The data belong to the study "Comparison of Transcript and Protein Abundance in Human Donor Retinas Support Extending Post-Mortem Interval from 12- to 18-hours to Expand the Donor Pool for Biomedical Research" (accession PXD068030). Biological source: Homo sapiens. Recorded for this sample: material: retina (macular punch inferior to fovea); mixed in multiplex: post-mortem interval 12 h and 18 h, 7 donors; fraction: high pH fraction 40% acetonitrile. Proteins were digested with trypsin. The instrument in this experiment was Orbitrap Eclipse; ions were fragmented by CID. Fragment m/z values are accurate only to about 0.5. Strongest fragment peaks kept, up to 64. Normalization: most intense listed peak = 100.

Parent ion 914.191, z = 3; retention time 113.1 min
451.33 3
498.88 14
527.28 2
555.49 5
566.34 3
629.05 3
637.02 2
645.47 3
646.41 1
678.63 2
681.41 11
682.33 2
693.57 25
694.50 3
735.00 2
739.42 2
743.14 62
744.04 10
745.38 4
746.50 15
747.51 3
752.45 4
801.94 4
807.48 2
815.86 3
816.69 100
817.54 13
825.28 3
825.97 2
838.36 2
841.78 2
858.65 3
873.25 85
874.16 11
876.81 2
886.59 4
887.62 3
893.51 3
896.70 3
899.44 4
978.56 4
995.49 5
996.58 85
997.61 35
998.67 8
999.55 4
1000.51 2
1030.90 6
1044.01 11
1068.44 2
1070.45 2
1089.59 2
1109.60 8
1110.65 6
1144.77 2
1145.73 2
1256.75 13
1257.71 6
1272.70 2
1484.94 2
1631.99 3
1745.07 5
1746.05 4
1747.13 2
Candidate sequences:
1) [TMTpro]-IQVTPPGFQLVFLPFADDK[TMTpro], near certain
Calculated monoisotopic mass: 2739.5497 Da
Matched intensity: 75%
Cleavages seen: 12 of 18
Precursor neutral mass: 2739.551 Da
Fragment annotation:
451.33	y_1
498.88	y_6(2+)
555.49	y_7(2+)
566.34	y_2
629.05	y_8(2+)
637.02	b_9(2+)
645.47	b_3
681.41	y_3
682.33	y_3+i
693.57	b_10(2+)
743.14	b_11(2+)
746.50	b_4
747.51	b_4+i
752.45	y_4
816.69	b_12(2+)
873.25	b_13(2+)
899.44	y_5
978.56	y_6-H2O
996.58	y_6
1030.90	b_16(2+)
1109.60	y_7
1110.65	y_7+i
1256.75	y_8
1257.71	y_8+i
1272.70	b_9
1484.94	b_11
1631.99	b_12
1745.07	b_13
1746.05	b_13+i